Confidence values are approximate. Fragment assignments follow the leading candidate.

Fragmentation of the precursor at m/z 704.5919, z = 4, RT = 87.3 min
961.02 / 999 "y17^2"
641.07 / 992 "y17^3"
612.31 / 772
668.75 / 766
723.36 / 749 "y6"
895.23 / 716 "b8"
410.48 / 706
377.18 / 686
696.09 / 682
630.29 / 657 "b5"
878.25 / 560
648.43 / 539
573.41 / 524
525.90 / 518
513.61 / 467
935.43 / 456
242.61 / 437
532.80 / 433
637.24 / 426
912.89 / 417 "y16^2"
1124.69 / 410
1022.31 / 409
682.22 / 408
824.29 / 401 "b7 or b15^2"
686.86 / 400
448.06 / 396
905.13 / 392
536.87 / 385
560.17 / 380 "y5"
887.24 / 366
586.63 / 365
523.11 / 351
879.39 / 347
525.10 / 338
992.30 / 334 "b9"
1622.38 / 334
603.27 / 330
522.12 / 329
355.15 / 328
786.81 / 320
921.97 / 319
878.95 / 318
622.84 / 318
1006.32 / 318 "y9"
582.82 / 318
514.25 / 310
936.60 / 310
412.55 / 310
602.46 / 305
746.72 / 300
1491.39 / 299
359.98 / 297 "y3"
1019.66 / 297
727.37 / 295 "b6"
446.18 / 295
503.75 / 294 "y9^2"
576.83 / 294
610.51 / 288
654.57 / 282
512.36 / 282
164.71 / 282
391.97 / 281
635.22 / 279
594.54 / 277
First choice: YLHDTPPAPGVDRVQYPGEYEAANR
Reliability: probable
Mods: none; Formula: C125H183N35O40; Error: +0.8 ppm; Share of listed intensity explained: 25%; Bond coverage: 8 of 24; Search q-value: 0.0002; From protein: L-lactate dehydrogenase (ldh, Q07251); Taxon: Cupriavidus necator; Stretches of unproven order: Y1-T5, P7-A8, G10-Y16, P17-E19, E21-A22, A23-R25

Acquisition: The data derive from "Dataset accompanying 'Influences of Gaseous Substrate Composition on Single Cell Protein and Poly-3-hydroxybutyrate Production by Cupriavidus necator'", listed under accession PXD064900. Sample: Cupriavidus necator H16. Sample conditions: strain: H16 (ATCC 17699); material: cell pellet; medium: defined minimal medium DSM 55 modified. Cleavage enzyme: trypsin. The instrument used was Orbitrap Fusion Lumos. The fragment scans are low resolution (about ±0.5 m/z).